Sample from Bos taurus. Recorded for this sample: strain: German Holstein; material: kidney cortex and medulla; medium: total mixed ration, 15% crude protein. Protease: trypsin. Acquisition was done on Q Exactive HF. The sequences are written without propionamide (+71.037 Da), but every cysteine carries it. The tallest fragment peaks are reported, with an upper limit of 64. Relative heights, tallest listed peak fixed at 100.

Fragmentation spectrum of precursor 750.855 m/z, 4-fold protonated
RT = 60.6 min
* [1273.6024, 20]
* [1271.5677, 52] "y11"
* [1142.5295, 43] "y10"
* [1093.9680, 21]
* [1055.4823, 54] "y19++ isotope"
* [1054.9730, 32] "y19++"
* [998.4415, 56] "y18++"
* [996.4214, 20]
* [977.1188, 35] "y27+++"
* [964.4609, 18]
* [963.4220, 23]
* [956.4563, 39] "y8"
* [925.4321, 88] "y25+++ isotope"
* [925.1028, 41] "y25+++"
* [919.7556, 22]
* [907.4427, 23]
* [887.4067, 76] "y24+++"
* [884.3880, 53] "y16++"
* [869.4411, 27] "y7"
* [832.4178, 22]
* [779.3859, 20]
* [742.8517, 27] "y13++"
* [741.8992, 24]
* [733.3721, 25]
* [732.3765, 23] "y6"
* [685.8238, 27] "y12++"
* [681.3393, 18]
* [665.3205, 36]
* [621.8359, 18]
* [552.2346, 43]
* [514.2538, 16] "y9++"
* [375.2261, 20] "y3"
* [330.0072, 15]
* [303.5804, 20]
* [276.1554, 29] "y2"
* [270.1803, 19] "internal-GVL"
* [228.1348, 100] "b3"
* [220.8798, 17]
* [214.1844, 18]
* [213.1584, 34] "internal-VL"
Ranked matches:
  AGVLADDHLIEVN(-nh3)GENVEDASHEEVVEK - 0.55
  AGVLADDHLIEVNGEN(-nh3)VEDASHEEVVEK - 0.15